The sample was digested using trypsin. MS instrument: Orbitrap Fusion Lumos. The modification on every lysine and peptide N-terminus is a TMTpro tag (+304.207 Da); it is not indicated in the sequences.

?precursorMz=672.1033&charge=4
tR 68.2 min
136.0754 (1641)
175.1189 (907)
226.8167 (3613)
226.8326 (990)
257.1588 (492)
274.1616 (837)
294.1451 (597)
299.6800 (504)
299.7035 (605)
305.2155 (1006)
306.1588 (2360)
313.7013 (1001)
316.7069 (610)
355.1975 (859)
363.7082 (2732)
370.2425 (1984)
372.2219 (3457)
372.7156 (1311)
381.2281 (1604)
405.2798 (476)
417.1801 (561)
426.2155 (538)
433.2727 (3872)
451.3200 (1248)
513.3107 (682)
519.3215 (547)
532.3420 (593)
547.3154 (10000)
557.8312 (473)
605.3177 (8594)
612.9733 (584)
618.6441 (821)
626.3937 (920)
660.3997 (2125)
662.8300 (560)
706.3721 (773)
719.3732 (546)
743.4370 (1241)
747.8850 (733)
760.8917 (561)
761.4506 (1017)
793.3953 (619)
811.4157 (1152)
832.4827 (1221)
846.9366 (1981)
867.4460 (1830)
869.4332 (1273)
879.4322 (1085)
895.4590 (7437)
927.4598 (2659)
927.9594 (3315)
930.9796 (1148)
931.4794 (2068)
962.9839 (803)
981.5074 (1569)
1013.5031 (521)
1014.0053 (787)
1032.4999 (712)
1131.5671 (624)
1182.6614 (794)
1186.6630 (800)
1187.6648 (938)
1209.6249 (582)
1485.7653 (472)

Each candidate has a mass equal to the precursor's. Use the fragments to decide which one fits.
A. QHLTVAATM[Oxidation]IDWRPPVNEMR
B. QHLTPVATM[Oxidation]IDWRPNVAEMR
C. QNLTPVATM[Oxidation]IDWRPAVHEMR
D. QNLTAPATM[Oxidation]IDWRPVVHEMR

D - QNLTAPATM[Oxidation]IDWRPVVHEMR. In terms of matched b and y ions, the counts are 4 for A, 4 for B, 8 for C and 16 for D.

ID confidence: 99%
Assignments:
y1 175.1189
tag ion 305.2155
y2 306.1588
a1 405.2798
int(PATM[Oxidation]) 417.1801
b1 433.2727
a2 519.3215
b2 547.3154
y9++ 605.3177
y15+++ 618.6441
b3 660.3997
y10++ 662.8300
y11++ 719.3732
b4-H2O 743.4370
b4 761.4506
b5 832.4827
y7 867.4460
y15-CH4SO++ 895.4590
y15++ 927.4598
y15++ 13C 927.9594
y16-CH4SO++ 930.9796
y16-CH4SO++ 13C 931.4794
y16++ 962.9839
y17-CH4SO++ 981.5074
y17++ 1013.5031
y17++ 13C 1014.0053
y9 1209.6249